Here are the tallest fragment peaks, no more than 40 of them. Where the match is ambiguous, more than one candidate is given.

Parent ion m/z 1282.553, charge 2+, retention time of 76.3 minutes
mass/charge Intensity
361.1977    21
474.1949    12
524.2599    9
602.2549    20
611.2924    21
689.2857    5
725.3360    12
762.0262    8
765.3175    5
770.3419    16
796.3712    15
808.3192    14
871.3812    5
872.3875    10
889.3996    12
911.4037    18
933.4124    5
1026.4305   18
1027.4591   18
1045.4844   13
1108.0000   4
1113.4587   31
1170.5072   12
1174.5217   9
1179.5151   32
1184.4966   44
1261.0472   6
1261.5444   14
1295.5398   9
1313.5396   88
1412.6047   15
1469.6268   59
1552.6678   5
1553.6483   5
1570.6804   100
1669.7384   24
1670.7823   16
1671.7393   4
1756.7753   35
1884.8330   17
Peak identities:
y2 361.20
y3 524.26
y4 611.29
y5 725.34
y6 796.37
b8 808.32
y7 911.40
y8 1026.43
y9 1113.46
y23-H2O++ 1170.51
y23++ 1179.52
y10 1184.50
y11 1313.54
y12 1412.60
y13 1469.63
y14-H2O 1552.67
y14-NH3 1553.65
y14 1570.68
y15 1669.74
y16 1756.78
y17 1884.83
Match: (carb)-YGSGSGQQSVTGVEASDDANSYWR
Reliability: 0.99
Modified residues: carbamylation on the N-terminus | Share of listed intensity explained: 76% | Protein match: Stromal cell-derived factor 2-like protein 1 (SDF2L1, Q9HCN8) | Position in protein: 60-83 | Species: Homo sapiens | Neutral mass: 2563.091 Da | Order taken from the database: G2-Q7, W23-R24

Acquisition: Species: Homo sapiens. Sample conditions: strain: U2OS; treatment: untreated; time: 0 h; extract: His10-SUMO-2 conjugate purification (denaturing). The protease here was trypsin. Peptide fragmentation: HCD.